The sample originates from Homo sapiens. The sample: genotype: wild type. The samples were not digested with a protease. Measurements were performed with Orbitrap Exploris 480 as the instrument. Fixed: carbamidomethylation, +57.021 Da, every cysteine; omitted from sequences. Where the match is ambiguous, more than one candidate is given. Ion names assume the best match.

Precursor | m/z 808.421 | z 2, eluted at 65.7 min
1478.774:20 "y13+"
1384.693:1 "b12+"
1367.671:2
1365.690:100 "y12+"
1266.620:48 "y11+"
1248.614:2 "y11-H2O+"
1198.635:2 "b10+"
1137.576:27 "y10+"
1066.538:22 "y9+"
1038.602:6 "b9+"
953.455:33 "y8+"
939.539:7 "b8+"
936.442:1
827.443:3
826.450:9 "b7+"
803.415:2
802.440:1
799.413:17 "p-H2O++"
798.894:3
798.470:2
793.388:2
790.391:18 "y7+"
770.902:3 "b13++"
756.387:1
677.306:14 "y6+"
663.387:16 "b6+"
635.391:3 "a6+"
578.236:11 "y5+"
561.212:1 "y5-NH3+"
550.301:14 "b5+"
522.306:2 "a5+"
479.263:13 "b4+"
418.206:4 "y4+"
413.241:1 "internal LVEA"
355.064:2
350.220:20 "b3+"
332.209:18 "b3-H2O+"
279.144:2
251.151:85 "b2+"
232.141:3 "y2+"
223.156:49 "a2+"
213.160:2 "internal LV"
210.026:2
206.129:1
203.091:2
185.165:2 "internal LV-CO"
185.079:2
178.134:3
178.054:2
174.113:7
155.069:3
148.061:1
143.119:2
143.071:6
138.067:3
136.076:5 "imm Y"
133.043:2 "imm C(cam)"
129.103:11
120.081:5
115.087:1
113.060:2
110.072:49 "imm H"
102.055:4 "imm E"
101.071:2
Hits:
1) HLVEALYLVCGERG, probability 0.99
Calculated mass: 1614.8188 Da
Backbone bonds with an ion: 12 of 13
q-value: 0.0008
Measured neutral mass: 1614.827 Da